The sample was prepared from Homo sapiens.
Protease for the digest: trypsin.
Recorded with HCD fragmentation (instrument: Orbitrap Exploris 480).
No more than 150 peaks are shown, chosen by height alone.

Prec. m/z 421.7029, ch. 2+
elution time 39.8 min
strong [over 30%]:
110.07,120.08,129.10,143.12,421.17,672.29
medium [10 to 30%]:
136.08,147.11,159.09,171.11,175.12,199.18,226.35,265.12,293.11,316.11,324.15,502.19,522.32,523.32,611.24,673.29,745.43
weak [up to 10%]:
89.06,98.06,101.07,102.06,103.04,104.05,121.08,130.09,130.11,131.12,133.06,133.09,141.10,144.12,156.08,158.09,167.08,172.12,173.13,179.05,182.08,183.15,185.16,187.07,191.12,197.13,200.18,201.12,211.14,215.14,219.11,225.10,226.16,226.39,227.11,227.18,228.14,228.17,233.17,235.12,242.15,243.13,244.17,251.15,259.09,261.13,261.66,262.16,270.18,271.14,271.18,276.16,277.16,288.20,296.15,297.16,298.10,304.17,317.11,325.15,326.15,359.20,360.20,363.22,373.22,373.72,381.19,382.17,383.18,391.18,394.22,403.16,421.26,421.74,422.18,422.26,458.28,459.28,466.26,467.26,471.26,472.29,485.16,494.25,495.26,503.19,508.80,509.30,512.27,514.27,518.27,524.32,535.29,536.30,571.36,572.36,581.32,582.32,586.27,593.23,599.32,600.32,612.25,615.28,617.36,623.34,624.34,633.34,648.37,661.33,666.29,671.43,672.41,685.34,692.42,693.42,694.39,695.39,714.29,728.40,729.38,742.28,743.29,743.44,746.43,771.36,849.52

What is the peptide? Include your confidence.
AVGIWHC[Carbamidomethyl]
Est. probability: 99%

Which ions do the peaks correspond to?
110.07	immonium H
143.12	a2
144.12	a2 isotope
159.09	immonium W
171.11	b2
172.12	b2 isotope
179.05	y1
228.14	b3
270.18	internal VGI
298.10	y2-H2O
316.11	y2
317.11	y2 isotope
494.25	internal GIWH
495.26	internal GIWH isotope
502.19	y3
503.19	y3 isotope
615.28	y4
672.29	y5
673.29	y5 isotope
771.36	y6

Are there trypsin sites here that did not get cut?
No missed sites.